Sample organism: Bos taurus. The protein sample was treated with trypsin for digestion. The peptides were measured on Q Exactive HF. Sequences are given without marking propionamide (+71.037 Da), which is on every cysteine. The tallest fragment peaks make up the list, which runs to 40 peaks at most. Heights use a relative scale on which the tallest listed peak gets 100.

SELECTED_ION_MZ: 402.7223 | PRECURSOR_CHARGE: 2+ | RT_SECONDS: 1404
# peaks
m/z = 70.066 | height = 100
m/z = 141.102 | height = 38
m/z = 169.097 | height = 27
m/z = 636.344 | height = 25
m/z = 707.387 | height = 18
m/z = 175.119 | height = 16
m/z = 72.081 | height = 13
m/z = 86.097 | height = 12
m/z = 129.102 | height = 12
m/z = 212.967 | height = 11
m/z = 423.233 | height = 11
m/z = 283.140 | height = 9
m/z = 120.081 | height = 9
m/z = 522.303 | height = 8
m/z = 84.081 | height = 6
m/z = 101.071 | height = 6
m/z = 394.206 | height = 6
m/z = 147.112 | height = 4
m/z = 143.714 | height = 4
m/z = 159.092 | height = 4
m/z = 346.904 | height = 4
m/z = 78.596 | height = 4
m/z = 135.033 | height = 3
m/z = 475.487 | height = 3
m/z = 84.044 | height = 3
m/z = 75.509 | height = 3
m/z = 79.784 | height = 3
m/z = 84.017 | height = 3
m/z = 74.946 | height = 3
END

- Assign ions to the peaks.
  70.066 = Imm-P; 141.102 = a2; 169.097 = b2; 636.344 = y5; 707.387 = y6; 175.119 = y1; 72.081 = Imm-V; 423.233 = y3; 283.140 = b3; 120.081 = Imm-F; 522.303 = y4; 394.206 = precursor-17(2+)

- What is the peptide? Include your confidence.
  PANVTFR, very strong

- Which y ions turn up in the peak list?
  y1, y3, y4, y5 and y6.

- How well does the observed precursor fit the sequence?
  Theoretical m/z = 402.7218, thus error = +1.3 ppm.

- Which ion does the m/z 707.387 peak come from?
  Assignment for m/z 707.387: y6, i.e. the last 6 residues (ANVTFR), charge 1+.